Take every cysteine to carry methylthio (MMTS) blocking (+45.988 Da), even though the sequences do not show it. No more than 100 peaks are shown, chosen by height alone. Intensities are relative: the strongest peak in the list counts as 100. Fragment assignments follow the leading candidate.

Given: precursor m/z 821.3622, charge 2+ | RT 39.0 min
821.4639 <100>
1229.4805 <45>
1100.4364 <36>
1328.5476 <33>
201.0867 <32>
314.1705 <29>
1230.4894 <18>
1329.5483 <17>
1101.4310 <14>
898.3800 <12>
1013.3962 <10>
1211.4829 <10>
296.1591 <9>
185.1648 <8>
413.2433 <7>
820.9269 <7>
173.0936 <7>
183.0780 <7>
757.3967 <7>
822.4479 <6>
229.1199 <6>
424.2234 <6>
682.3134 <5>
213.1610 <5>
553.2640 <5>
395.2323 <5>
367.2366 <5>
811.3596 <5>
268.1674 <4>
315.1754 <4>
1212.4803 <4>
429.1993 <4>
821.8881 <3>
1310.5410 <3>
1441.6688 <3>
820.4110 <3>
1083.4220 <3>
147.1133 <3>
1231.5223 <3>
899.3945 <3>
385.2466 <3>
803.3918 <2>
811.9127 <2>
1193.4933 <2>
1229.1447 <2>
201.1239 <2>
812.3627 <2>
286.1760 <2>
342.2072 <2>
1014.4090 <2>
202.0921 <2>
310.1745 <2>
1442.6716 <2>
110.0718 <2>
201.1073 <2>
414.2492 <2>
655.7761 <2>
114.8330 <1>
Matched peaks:
y1	147.1133
y2	310.1745
y3	424.2234
y4	553.2640
y5	682.3134
y6	811.3596
y7	898.3800
y8	1013.3962
y9	1100.4364
y10	1229.4805
y11	1328.5476
b2	201.0867
b3	314.1705
b4	413.2433
y9-NH3	1083.4220
y10-H2O	1211.4829
y11-H2O	1310.5410
y11-H2O++	655.7761
b2-H2O	183.0780
b3-H2O	296.1591
b4-H2O	395.2323
a2	173.0936
a3	286.1760
a4	385.2466
int IV-CO	185.1648
int VE-CO	201.1239
int IV	213.1610
int VE	229.1199
b2 isotope	202.0921
b3 isotope	315.1754
b4 isotope	414.2492
y6 isotope	812.3627
y9 isotope	1101.4310
y10-H2O isotope	1212.4803
y10 isotope	1230.4894
y11 isotope	1329.5483
ID: EAIVESDSEEENYK (confidence 99%)
PTMs: none; Formula: C68H104N16O31; Explained intensity: 68%; Bonds covered: 12 of 13; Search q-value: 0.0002; Measured neutral mass: 1640.710 Da; Stretches of unproven order: E1-A2

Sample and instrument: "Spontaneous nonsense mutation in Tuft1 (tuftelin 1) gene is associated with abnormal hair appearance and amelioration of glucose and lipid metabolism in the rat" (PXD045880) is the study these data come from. The analysed material came from Rattus norvegicus. Conditions of this sample: strain: BXH6 recombinant inbred; material: liver; genotype: wild type. Enzymatic digestion was performed using trypsin. Run on Orbitrap Exploris 480, fragmented with HCD.